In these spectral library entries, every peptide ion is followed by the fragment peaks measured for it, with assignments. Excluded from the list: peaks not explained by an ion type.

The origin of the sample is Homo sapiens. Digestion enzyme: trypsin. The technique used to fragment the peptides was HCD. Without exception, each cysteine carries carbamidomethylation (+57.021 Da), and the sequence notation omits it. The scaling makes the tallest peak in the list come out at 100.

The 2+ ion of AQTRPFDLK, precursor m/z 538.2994
101.072 1 imm Q
101.108 1 imm K
129.103 26 y1-H2O
129.114 1 imm R
130.087 17 y1-NH3
147.113 35 y1
183.077 4 b2-NH3
200.103 6 b2
242.187 6 y2-H2O
243.170 2 y2-NH3
260.197 49 y2
301.153 1 b3
360.156 2 int(PFD)
375.226 2 y3
399.701 2 b7-H2O(2+)
408.705 1 b7(2+)
457.251 7 b4
465.248 1 b8(2+)
502.782 2 y8(2+)
529.297 4 precursor-H2O(2+)
601.340 1 y5-H2O
619.345 3 y5
701.372 2 b6
775.448 1 y6
798.391 2 b7-H2O
799.378 2 b7-NH3
816.400 100 b7
858.473 2 y7-H2O
859.466 2 y7-NH3
876.493 9 y7
901.485 2 a8
929.488 14 b8
Match probability: 0.99

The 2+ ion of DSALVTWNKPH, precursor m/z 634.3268
110.072 21 imm H
156.077 19 y1
173.129 9 int(VT-CO)
175.071 8 a2
185.056 23 b2-H2O
185.129 10 int(AL)
201.123 15 int(VT)
203.067 8 b2
235.119 16 y2-H2O
243.146 31 int(NK)
253.130 35 y2
256.093 89 b3-H2O
274.103 100 b3
288.134 16 int(TW)
359.193 20 a4
381.221 11 y3
387.188 56 b4
402.178 10 int(TWN)
429.228 9 int(WNK)
495.268 21 y4
681.347 25 y5
782.396 82 y6
864.440 9 y7-NH3
881.462 57 y7
994.544 11 y8
Match probability: 0.99

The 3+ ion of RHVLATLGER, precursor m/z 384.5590
102.056 20 imm E
110.072 44 imm H
112.087 12 imm R-NH3
158.093 19 y1-NH3
175.119 100 y1
197.122 19 b3(2+)
253.664 23 b4(2+)
294.168 58 b2
361.184 71 y3
365.241 20 a3
393.236 84 b3
474.268 43 y4
506.321 20 b4
575.315 45 y5
577.361 18 b5
646.353 55 y6
Match probability: 0.99

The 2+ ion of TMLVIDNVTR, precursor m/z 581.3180
104.054 8 imm M
173.129 13 int(VT-CO)
175.119 43 y1
185.165 24 int(LV-CO)
201.123 11 int(VT)
205.101 83 a2
213.160 10 int(LV)
233.096 97 b2
346.182 39 b3
445.247 8 b4
489.280 35 y4
604.307 36 y5
717.390 100 y6
816.459 76 y7
929.544 84 y8
Match probability: 0.99